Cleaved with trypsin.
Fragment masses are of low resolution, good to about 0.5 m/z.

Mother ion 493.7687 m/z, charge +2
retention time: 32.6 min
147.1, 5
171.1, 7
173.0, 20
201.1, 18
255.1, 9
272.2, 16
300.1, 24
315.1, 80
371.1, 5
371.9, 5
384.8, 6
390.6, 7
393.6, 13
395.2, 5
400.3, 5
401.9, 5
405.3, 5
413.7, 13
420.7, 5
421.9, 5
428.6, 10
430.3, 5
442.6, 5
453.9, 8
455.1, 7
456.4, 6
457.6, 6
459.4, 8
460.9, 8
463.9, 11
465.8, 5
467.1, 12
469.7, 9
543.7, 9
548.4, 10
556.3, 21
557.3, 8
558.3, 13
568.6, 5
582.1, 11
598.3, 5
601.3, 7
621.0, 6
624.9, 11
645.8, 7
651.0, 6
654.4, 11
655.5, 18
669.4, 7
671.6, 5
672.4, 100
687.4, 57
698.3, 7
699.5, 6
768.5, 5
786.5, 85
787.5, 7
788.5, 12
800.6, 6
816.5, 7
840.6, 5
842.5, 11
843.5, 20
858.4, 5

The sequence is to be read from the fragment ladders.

The precursor at m/z 493.7687 with charge 2+ has a neutral mass of 985.523 Da.

y ions, from the C-terminus, starting at water plus a proton (19.018):
y1 147.1: +128.1 = K/Q
y3 315.1: +168.0 = a gap that fits A + P (order open)
y4 430.3: +115.2 = D
y5 558.3: +128.0 = K/Q
y6 687.4: +129.1 = E
y7 800.6: +113.2 = L/I
Final y -> MH+: 185.9 = W

From the N-terminus, the b series, with one proton (1.007) as its origin:
b2 300.1: +299.1 = a gap that fits L/I + W (order open)
b4 557.3: +257.2 = a gap that fits A + W, or C(+57.02) + P, or E + K/Q, or R + T (order open)
b5 672.4: +115.1 = D
Gap from the last b ion to MH+ - H2O: 296.1 = a gap that this step does not resolve

Partial sequence: WLE(K/Q)D[168.0](K/Q). L = Leu or Ile.

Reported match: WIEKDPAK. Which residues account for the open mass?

- PA: calculated 168.090, observed 168.0
Total: 985.523 Da calculated, 985.523 Da from the precursor.

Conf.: confident, 99%
Assigned peaks:
ion	m/z
y(1)	147.1
y(3)	315.1
y(4)	430.3
y(5)	558.3
y(6)	687.4
y(7)	800.6
b(2)	300.1
b(4)	557.3
b(5)	672.4
y(2)-NH3	201.1
y(6)-H2O	669.4
a(2)	272.2